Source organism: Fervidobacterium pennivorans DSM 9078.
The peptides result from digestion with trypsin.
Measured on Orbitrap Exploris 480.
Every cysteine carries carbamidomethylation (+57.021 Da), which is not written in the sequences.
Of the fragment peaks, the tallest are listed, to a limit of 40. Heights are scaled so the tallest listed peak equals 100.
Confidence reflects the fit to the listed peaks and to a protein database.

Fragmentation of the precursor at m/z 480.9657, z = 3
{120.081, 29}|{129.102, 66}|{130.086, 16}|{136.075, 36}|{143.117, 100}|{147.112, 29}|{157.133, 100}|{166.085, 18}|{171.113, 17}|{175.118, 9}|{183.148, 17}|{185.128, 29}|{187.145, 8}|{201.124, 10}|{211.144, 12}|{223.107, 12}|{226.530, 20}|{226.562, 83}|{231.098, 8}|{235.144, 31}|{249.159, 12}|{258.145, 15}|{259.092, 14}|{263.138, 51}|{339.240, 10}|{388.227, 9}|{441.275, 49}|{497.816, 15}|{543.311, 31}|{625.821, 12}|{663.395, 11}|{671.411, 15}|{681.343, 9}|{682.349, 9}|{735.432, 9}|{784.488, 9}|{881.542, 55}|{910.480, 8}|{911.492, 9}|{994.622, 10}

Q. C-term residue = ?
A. Lysine, i.e. K.

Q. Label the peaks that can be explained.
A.
147.112  y1
543.311  y5
671.411  y6
784.488  y7
881.542  y8
441.275  y8^2
994.622  y9
497.816  y9^2
185.128  b2
129.102  y1-H2O
130.086  y1-NH3
201.124  y2-NH3
157.133  a2
339.240  int. PIK
136.075  Y immonium

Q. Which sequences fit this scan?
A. AIVYLPIKPEVAK [99%]

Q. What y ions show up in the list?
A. y1, y5, y6, y7, y8 and y9.

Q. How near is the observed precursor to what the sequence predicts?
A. The calculated m/z is 480.9657, so the error is +0.1 ppm.

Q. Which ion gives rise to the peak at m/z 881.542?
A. Identity of m/z 881.542: y8 - the last 8 residues (PIKPEVAK), charge 1+.